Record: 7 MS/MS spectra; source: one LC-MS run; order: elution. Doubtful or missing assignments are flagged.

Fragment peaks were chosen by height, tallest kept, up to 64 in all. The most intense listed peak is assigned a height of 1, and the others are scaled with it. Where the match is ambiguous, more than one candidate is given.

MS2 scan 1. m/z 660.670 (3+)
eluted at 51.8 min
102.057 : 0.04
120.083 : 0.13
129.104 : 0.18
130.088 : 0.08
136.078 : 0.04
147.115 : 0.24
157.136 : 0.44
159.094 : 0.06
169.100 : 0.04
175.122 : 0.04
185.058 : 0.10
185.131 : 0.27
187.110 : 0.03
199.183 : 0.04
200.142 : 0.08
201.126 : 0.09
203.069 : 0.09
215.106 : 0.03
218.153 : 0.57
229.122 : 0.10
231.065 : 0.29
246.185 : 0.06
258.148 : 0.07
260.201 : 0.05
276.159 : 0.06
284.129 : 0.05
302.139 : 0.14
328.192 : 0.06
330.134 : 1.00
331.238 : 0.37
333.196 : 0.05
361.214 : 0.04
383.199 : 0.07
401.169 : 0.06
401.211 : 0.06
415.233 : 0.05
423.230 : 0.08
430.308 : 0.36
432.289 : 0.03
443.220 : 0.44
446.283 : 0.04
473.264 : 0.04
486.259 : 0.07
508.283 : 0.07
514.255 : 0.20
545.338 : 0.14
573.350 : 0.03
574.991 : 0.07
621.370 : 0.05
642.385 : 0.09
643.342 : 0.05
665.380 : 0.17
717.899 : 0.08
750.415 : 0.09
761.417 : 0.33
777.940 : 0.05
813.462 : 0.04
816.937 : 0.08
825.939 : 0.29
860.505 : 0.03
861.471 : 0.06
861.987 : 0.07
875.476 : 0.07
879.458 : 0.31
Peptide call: DDVESSW[Oxidation]SGVRPLIFEK (unlikely)
Annotated peaks:
102.057 : 0.04 E immonium
120.083 : 0.13 F immonium
129.104 : 0.18 y1-H2O
130.088 : 0.08 y1-NH3
136.078 : 0.04 unknown
147.115 : 0.24 y1
157.136 : 0.44 unknown
159.094 : 0.06 W immonium
169.100 : 0.04 unknown
175.122 : 0.04 unknown
185.058 : 0.10 unknown
185.131 : 0.27 unknown
187.110 : 0.03 unknown
199.183 : 0.04 unknown
200.142 : 0.08 unknown
201.126 : 0.09 unknown
203.069 : 0.09 a2
215.106 : 0.03 unknown
218.153 : 0.57 unknown
229.122 : 0.10 unknown
231.065 : 0.29 b2
246.185 : 0.06 unknown
258.148 : 0.07 y2-H2O
260.201 : 0.05 unknown
276.159 : 0.06 y2
284.129 : 0.05 unknown
302.139 : 0.14 a3
328.192 : 0.06 unknown
330.134 : 1.00 b3
331.238 : 0.37 unknown
333.196 : 0.05 unknown
361.214 : 0.04 unknown
383.199 : 0.07 unknown
401.169 : 0.06 unknown
401.211 : 0.06 unknown
415.233 : 0.05 unknown
423.230 : 0.08 y3
430.308 : 0.36 unknown
432.289 : 0.03 unknown
443.220 : 0.44 unknown
446.283 : 0.04 unknown
473.264 : 0.04 unknown
486.259 : 0.07 unknown
508.283 : 0.07 unknown
514.255 : 0.20 unknown
545.338 : 0.14 unknown
573.350 : 0.03 y10++
574.991 : 0.07 unknown
621.370 : 0.05 unknown
642.385 : 0.09 unknown
643.342 : 0.05 unknown
665.380 : 0.17 y11-H2O++
717.899 : 0.08 y12++
750.415 : 0.09 unknown
761.417 : 0.33 y13++
777.940 : 0.05 unknown
813.462 : 0.04 unknown
816.937 : 0.08 y14-H2O++
825.939 : 0.29 y14++
860.505 : 0.03 unknown
861.471 : 0.06 unknown
861.987 : 0.07 unknown
875.476 : 0.07 y15++
879.458 : 0.31 unknown

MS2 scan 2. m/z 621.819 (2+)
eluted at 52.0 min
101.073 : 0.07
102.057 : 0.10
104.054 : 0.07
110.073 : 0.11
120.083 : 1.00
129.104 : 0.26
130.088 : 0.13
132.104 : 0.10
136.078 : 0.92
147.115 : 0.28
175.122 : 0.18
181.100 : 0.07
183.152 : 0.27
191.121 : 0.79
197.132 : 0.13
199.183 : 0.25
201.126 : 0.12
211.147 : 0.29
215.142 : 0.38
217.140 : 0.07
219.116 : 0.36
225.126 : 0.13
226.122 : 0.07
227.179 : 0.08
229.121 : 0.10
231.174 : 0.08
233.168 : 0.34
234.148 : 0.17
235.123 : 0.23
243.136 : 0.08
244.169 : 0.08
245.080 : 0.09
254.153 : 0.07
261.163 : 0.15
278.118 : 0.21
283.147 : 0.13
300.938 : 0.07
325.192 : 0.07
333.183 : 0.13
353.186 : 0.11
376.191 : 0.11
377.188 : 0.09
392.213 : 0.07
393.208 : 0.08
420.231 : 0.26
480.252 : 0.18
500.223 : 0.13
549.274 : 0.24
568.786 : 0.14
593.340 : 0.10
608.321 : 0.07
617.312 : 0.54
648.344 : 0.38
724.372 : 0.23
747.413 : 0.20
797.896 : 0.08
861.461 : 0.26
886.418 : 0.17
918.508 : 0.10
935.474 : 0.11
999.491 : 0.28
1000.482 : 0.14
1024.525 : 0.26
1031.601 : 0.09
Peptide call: unknown

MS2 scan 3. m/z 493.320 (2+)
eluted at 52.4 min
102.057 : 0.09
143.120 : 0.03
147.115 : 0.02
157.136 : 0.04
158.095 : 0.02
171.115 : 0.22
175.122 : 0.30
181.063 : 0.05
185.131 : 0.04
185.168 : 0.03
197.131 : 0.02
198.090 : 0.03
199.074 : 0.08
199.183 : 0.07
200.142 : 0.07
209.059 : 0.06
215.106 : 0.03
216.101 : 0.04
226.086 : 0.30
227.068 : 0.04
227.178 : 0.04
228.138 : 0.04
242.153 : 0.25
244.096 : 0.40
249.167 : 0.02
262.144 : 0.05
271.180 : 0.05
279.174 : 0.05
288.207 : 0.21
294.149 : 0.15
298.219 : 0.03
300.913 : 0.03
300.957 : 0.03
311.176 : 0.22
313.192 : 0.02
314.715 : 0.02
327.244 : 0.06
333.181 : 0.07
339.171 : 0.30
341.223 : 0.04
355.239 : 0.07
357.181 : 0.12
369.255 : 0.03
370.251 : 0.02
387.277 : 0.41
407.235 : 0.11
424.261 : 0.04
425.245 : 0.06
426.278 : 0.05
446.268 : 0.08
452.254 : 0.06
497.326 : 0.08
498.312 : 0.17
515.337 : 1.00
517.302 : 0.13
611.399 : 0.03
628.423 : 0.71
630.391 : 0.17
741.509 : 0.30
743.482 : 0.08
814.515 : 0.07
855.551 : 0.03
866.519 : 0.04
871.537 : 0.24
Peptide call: IGALLALADK with an M+1 precursor (confident)
PTMs: none
Cleavages seen: 9 of 9
Residues whose order the peaks leave open: none
Annotated peaks:
102.057 : 0.09 unknown
143.120 : 0.03 a2
147.115 : 0.02 y1
157.136 : 0.04 unknown
158.095 : 0.02 unknown
171.115 : 0.22 b2
175.122 : 0.30 unknown
181.063 : 0.05 unknown
185.131 : 0.04 unknown
185.168 : 0.03 unknown
197.131 : 0.02 unknown
198.090 : 0.03 unknown
199.074 : 0.08 unknown
199.183 : 0.07 unknown
200.142 : 0.07 unknown
209.059 : 0.06 unknown
215.106 : 0.03 unknown
216.101 : 0.04 unknown
226.086 : 0.30 unknown
227.068 : 0.04 unknown
227.178 : 0.04 unknown
228.138 : 0.04 unknown
242.153 : 0.25 b3
244.096 : 0.40 unknown
249.167 : 0.02 unknown
262.144 : 0.05 y2
271.180 : 0.05 unknown
279.174 : 0.05 unknown
288.207 : 0.21 unknown
294.149 : 0.15 unknown
298.219 : 0.03 unknown
300.913 : 0.03 unknown
300.957 : 0.03 unknown
311.176 : 0.22 unknown
313.192 : 0.02 unknown
314.715 : 0.02 unknown
327.244 : 0.06 a4
333.181 : 0.07 y3
339.171 : 0.30 unknown
341.223 : 0.04 unknown
355.239 : 0.07 b4
357.181 : 0.12 unknown
369.255 : 0.03 unknown
370.251 : 0.02 unknown
387.277 : 0.41 unknown
407.235 : 0.11 unknown
424.261 : 0.04 unknown
425.245 : 0.06 unknown
426.278 : 0.05 unknown
446.268 : 0.08 y4
452.254 : 0.06 unknown
497.326 : 0.08 unknown
498.312 : 0.17 unknown
515.337 : 1.00 unknown
517.302 : 0.13 y5
611.399 : 0.03 unknown
628.423 : 0.71 unknown
630.391 : 0.17 y6
741.509 : 0.30 unknown
743.482 : 0.08 y7
814.515 : 0.07 y8
855.551 : 0.03 unknown
866.519 : 0.04 unknown
871.537 : 0.24 y9

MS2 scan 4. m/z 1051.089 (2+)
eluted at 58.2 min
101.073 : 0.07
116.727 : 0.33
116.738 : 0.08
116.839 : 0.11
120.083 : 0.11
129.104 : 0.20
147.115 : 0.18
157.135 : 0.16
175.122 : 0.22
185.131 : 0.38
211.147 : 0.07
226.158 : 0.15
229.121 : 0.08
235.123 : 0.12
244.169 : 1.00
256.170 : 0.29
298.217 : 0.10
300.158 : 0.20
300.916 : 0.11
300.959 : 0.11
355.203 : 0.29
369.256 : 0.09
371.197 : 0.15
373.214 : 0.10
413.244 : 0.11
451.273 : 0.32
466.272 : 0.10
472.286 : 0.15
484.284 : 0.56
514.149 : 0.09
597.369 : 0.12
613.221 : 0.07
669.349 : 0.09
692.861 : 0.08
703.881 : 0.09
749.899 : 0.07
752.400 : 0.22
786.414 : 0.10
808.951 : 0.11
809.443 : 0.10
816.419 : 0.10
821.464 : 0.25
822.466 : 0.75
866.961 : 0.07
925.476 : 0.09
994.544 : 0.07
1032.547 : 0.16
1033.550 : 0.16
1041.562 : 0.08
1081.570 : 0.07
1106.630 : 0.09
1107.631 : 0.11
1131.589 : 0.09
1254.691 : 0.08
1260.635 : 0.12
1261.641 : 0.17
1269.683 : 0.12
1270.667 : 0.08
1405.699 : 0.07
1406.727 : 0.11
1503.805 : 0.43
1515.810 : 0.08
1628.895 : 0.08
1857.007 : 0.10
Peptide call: ALALDLPHYSAYSLIVEPK with an M+1 precursor (confident)
PTMs: none
Cleavages seen: 14 of 18
Residues whose order the peaks leave open: A1-L2, A11-L14
Annotated peaks:
101.073 : 0.07 unknown
116.727 : 0.33 unknown
116.738 : 0.08 unknown
116.839 : 0.11 unknown
120.083 : 0.11 unknown
129.104 : 0.20 y1-H2O
147.115 : 0.18 y1
157.135 : 0.16 a2
175.122 : 0.22 unknown
185.131 : 0.38 b2
211.147 : 0.07 int(LP)
226.158 : 0.15 y2-H2O
229.121 : 0.08 int(LD)
235.123 : 0.12 int(PH)
244.169 : 1.00 y2
256.170 : 0.29 b3
298.217 : 0.10 int(LAL)
300.158 : 0.20 int(ALD)
300.916 : 0.11 unknown
300.959 : 0.11 unknown
355.203 : 0.29 y3-H2O
369.256 : 0.09 b4
371.197 : 0.15 unknown
373.214 : 0.10 y3
413.244 : 0.11 int(LALD)
451.273 : 0.32 unknown
466.272 : 0.10 b5-H2O
472.286 : 0.15 y4
484.284 : 0.56 b5
514.149 : 0.09 unknown
597.369 : 0.12 b6
613.221 : 0.07 unknown
669.349 : 0.09 unknown
692.861 : 0.08 b13-H2O++
703.881 : 0.09 y12++
749.899 : 0.07 unknown
752.400 : 0.22 y13++
786.414 : 0.10 unknown
808.951 : 0.11 y14++
809.443 : 0.10 unknown
816.419 : 0.10 unknown
821.464 : 0.25 unknown
822.466 : 0.75 unknown
866.961 : 0.07 unknown
925.476 : 0.09 unknown
994.544 : 0.07 b9
1032.547 : 0.16 unknown
1033.550 : 0.16 unknown
1041.562 : 0.08 unknown
1081.570 : 0.07 b10
1106.630 : 0.09 y10
1107.631 : 0.11 y10 M+1
1131.589 : 0.09 unknown
1254.691 : 0.08 unknown
1260.635 : 0.12 unknown
1261.641 : 0.17 unknown
1269.683 : 0.12 y11
1270.667 : 0.08 unknown
1405.699 : 0.07 unknown
1406.727 : 0.11 unknown
1503.805 : 0.43 y13
1515.810 : 0.08 b14
1628.895 : 0.08 b15
1857.007 : 0.10 b17

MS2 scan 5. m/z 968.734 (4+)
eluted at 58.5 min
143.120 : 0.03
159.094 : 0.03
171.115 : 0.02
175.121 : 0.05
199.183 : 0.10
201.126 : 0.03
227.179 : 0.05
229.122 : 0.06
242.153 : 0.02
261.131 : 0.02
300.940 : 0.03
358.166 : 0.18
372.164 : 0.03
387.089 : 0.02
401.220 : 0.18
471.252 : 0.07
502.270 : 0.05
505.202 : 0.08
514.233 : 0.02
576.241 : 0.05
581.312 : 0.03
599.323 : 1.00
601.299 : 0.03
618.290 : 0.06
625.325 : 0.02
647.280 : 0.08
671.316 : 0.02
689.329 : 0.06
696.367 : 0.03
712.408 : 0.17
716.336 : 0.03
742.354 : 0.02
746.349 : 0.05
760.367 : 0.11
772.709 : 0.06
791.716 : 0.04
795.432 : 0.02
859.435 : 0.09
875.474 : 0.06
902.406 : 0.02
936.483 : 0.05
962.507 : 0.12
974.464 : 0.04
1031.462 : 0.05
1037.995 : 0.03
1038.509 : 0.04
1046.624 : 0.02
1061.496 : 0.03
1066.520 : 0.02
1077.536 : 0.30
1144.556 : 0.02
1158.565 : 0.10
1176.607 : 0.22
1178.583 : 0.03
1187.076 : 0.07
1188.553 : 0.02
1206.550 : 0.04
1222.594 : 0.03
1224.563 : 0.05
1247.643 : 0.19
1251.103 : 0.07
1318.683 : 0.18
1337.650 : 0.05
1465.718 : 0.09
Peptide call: IIPIEDNFWEIGAGPSGPNTEIFYDRGEAYDKEK with an M+1 precursor (possible)
Annotated peaks:
143.120 : 0.03 unknown
159.094 : 0.03 W immonium
171.115 : 0.02 unknown
175.121 : 0.05 unknown
199.183 : 0.10 a2
201.126 : 0.03 unknown
227.179 : 0.05 b2
229.122 : 0.06 unknown
242.153 : 0.02 unknown
261.131 : 0.02 unknown
300.940 : 0.03 unknown
358.166 : 0.18 unknown
372.164 : 0.03 unknown
387.089 : 0.02 unknown
401.220 : 0.18 unknown
471.252 : 0.07 unknown
502.270 : 0.05 unknown
505.202 : 0.08 unknown
514.233 : 0.02 unknown
576.241 : 0.05 unknown
581.312 : 0.03 unknown
599.323 : 1.00 unknown
601.299 : 0.03 unknown
618.290 : 0.06 unknown
625.325 : 0.02 unknown
647.280 : 0.08 unknown
671.316 : 0.02 unknown
689.329 : 0.06 unknown
696.367 : 0.03 unknown
712.408 : 0.17 unknown
716.336 : 0.03 unknown
742.354 : 0.02 unknown
746.349 : 0.05 unknown
760.367 : 0.11 unknown
772.709 : 0.06 y20+++
791.716 : 0.04 y21+++
795.432 : 0.02 b7
859.435 : 0.09 unknown
875.474 : 0.06 unknown
902.406 : 0.02 unknown
936.483 : 0.05 unknown
962.507 : 0.12 unknown
974.464 : 0.04 unknown
1031.462 : 0.05 unknown
1037.995 : 0.03 y17++
1038.509 : 0.04 unknown
1046.624 : 0.02 unknown
1061.496 : 0.03 unknown
1066.520 : 0.02 y18++
1077.536 : 0.30 y9-H2O
1144.556 : 0.02 unknown
1158.565 : 0.10 y20++
1176.607 : 0.22 unknown
1178.583 : 0.03 unknown
1187.076 : 0.07 y21++
1188.553 : 0.02 unknown
1206.550 : 0.04 unknown
1222.594 : 0.03 y22++
1224.563 : 0.05 unknown
1247.643 : 0.19 unknown
1251.103 : 0.07 y23++
1318.683 : 0.18 unknown
1337.650 : 0.05 unknown
1465.718 : 0.09 unknown

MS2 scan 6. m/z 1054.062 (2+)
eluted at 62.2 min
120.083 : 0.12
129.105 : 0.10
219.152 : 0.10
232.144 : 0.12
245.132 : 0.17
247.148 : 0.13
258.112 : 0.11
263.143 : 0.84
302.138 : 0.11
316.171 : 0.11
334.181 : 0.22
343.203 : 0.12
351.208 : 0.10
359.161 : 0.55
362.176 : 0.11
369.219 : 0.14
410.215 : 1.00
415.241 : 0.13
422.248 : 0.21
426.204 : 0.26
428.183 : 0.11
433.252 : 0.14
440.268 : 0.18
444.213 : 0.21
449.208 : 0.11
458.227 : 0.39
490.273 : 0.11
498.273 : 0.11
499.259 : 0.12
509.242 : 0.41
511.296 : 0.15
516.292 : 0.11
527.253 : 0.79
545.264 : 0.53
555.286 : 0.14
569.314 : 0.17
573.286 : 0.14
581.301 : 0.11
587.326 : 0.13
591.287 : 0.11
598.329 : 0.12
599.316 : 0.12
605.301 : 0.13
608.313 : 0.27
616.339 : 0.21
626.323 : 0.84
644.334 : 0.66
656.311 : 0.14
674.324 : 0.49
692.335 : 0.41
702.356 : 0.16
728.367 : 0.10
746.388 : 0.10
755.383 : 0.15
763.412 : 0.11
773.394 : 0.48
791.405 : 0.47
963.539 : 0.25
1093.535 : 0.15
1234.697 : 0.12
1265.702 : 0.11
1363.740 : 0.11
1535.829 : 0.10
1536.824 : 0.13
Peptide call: VFDTPLAESAIGGLANGLAYK (possible)
Annotated peaks:
120.083 : 0.12 F immonium
129.105 : 0.10 y1-H2O
219.152 : 0.10 a2
232.144 : 0.12 unknown
245.132 : 0.17 unknown
247.148 : 0.13 b2
258.112 : 0.11 unknown
263.143 : 0.84 unknown
302.138 : 0.11 unknown
316.171 : 0.11 unknown
334.181 : 0.22 a3
343.203 : 0.12 unknown
351.208 : 0.10 unknown
359.161 : 0.55 unknown
362.176 : 0.11 b3
369.219 : 0.14 unknown
410.215 : 1.00 unknown
415.241 : 0.13 unknown
422.248 : 0.21 unknown
426.204 : 0.26 unknown
428.183 : 0.11 unknown
433.252 : 0.14 unknown
440.268 : 0.18 unknown
444.213 : 0.21 unknown
449.208 : 0.11 unknown
458.227 : 0.39 unknown
490.273 : 0.11 unknown
498.273 : 0.11 unknown
499.259 : 0.12 unknown
509.242 : 0.41 unknown
511.296 : 0.15 unknown
516.292 : 0.11 unknown
527.253 : 0.79 unknown
545.264 : 0.53 unknown
555.286 : 0.14 unknown
569.314 : 0.17 unknown
573.286 : 0.14 unknown
581.301 : 0.11 unknown
587.326 : 0.13 unknown
591.287 : 0.11 unknown
598.329 : 0.12 unknown
599.316 : 0.12 unknown
605.301 : 0.13 unknown
608.313 : 0.27 unknown
616.339 : 0.21 unknown
626.323 : 0.84 unknown
644.334 : 0.66 unknown
656.311 : 0.14 unknown
674.324 : 0.49 unknown
692.335 : 0.41 unknown
702.356 : 0.16 unknown
728.367 : 0.10 unknown
746.388 : 0.10 unknown
755.383 : 0.15 unknown
763.412 : 0.11 unknown
773.394 : 0.48 unknown
791.405 : 0.47 unknown
963.539 : 0.25 y10
1093.535 : 0.15 unknown
1234.697 : 0.12 y13
1265.702 : 0.11 unknown
1363.740 : 0.11 y14
1535.829 : 0.10 unknown
1536.824 : 0.13 unknown

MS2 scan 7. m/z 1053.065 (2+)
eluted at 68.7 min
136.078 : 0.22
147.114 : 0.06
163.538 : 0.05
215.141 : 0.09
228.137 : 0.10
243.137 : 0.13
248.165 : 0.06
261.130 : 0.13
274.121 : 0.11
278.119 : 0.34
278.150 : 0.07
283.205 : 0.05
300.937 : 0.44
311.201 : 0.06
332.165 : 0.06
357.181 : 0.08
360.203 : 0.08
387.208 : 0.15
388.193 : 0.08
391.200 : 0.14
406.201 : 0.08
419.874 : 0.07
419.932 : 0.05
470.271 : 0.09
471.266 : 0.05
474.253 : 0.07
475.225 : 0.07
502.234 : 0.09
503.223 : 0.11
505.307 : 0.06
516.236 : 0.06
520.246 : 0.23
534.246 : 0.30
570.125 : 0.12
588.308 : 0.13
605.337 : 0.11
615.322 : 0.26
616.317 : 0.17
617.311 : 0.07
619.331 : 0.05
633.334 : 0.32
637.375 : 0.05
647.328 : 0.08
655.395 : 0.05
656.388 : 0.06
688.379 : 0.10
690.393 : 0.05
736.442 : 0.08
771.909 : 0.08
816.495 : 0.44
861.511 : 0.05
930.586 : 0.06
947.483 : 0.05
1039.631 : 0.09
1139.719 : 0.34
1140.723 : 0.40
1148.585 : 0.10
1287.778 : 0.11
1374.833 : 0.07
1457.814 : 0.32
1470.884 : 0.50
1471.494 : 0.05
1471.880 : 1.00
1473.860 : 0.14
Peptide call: SWIM[Oxidation]IPVIGQFQPAELMK with an M+1 precursor (likely)
Annotated peaks:
136.078 : 0.22 unknown
147.114 : 0.06 y1
163.538 : 0.05 unknown
215.141 : 0.09 unknown
228.137 : 0.10 unknown
243.137 : 0.13 unknown
248.165 : 0.06 unknown
261.130 : 0.13 y2-NH3
274.121 : 0.11 b2
278.119 : 0.34 unknown
278.150 : 0.07 y2
283.205 : 0.05 unknown
300.937 : 0.44 unknown
311.201 : 0.06 unknown
332.165 : 0.06 unknown
357.181 : 0.08 unknown
360.203 : 0.08 unknown
387.208 : 0.15 b3
388.193 : 0.08 unknown
391.200 : 0.14 unknown
406.201 : 0.08 unknown
419.874 : 0.07 unknown
419.932 : 0.05 unknown
470.271 : 0.09 unknown
471.266 : 0.05 unknown
474.253 : 0.07 unknown
475.225 : 0.07 unknown
502.234 : 0.09 unknown
503.223 : 0.11 unknown
505.307 : 0.06 unknown
516.236 : 0.06 b4-H2O
520.246 : 0.23 unknown
534.246 : 0.30 b4
570.125 : 0.12 unknown
588.308 : 0.13 unknown
605.337 : 0.11 unknown
615.322 : 0.26 unknown
616.317 : 0.17 unknown
617.311 : 0.07 unknown
619.331 : 0.05 a5
633.334 : 0.32 unknown
637.375 : 0.05 unknown
647.328 : 0.08 b5
655.395 : 0.05 unknown
656.388 : 0.06 unknown
688.379 : 0.10 y6
690.393 : 0.05 unknown
736.442 : 0.08 unknown
771.909 : 0.08 unknown
816.495 : 0.44 unknown
861.511 : 0.05 unknown
930.586 : 0.06 unknown
947.483 : 0.05 unknown
1039.631 : 0.09 unknown
1139.719 : 0.34 unknown
1140.723 : 0.40 unknown
1148.585 : 0.10 y10
1287.778 : 0.11 unknown
1374.833 : 0.07 unknown
1457.814 : 0.32 y13
1470.884 : 0.50 unknown
1471.494 : 0.05 unknown
1471.880 : 1.00 unknown
1473.860 : 0.14 unknown

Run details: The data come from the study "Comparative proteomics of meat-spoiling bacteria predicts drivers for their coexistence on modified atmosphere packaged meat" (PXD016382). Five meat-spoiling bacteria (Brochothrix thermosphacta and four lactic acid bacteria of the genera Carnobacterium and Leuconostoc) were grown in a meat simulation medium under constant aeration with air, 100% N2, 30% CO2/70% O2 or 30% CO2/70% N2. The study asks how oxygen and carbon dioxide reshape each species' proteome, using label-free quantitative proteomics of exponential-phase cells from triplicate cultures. Sample conditions: material: bacterial cells; medium: meat simulation medium; time: exponential growth phase. Peptides were generated by digestion with trypsin. MS2 spectra: HCD, acquired on Q Exactive HF-X.